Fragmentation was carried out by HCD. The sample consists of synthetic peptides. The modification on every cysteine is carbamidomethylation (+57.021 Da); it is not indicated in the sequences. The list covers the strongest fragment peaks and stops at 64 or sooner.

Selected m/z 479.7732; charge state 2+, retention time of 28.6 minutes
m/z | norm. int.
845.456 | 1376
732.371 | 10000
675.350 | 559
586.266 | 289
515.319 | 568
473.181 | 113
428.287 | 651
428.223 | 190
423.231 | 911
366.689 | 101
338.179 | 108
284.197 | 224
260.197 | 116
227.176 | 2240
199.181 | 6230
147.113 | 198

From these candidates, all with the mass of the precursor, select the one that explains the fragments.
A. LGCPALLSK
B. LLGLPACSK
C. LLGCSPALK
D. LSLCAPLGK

C.

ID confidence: 0.99
Explained peaks:
ion	m/z
y1	147.113
y2	260.197
y4	428.287
y5	515.319
y6	675.350
y6²⁺	338.179
y7	732.371
y7²⁺	366.689
y8	845.456
y8²⁺	423.231
b2	227.176
b3	284.197
a2	199.181